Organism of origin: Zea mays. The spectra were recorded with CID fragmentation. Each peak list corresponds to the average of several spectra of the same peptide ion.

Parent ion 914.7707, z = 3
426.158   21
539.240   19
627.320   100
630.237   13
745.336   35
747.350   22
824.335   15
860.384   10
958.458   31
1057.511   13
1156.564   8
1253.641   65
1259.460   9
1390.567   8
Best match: DYFLC(cam)TGMASMLVPVVVNPGEEWK, high
Monoisotopic mass: 2741.2903 Da
Peak identities:
426.158   21 <b_3>
539.240   19 <b_4>
627.320   100 <y_11++>
630.237   13 <none>
745.336   35 <y_6>
747.350   22 <none>
824.335   15 <none>
860.384   10 <none>
958.458   31 <y_8>
1057.511   13 <y_9>
1156.564   8 <y_10>
1253.641   65 <y_11>
1259.460   9 <b_11-H2O>
1390.567   8 <b_12>